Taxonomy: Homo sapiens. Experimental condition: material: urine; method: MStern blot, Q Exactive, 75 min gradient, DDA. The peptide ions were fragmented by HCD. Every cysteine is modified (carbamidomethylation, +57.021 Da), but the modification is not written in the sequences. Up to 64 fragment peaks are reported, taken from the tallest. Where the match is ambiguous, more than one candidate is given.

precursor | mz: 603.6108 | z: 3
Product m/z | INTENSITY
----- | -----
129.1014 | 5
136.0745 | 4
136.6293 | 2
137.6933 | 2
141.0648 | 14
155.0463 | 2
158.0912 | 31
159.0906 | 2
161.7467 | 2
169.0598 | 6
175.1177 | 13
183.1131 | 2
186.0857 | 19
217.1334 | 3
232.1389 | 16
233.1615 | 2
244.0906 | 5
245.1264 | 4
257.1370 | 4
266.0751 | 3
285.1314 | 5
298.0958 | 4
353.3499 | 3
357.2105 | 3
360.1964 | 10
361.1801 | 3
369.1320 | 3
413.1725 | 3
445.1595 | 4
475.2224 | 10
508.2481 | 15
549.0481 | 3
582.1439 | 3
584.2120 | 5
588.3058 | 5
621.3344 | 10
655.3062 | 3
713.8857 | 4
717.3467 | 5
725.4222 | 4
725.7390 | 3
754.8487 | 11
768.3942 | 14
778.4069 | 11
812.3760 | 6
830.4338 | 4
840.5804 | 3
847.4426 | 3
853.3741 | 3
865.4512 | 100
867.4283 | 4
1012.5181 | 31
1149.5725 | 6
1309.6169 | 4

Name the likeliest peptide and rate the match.
#1 NADGAACHFPFIFEGR - firm

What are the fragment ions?
175.1177 = y1+ +R, 232.1389 = y2+ +G, 361.1801 = y3+ +E, 508.2481 = y4+ +F, 621.3344 = y5+ +I, 768.3942 = y6+ +F, 865.4512 = y7+ +P, 1012.5181 = y8+ +F, 1149.5725 = y9+ +H, 1309.6169 = y10+ +C, 655.3062 = y10++, 754.8487 = y13++ +GAA, 186.0857 = b2+ +NA, 847.4426 = y7-H2O+, 169.0598 = b2-NH3+, 158.0912 = a2+, 217.1334 = internal FP-CO, 244.0906 = internal ADG, 245.1264 = internal FP, 257.1370 = internal HF-CO, 285.1314 = internal HF, 298.0958 = internal CH, 369.1320 = internal ACH, 445.1595 = internal CHF

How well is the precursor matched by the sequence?
The m/z should be 603.6106 in theory, so the error is +0.3 ppm.

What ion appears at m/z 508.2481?
You are looking at y4+ at m/z 508.2481, which corresponds to the last 4 residues (FEGR), charge 1+.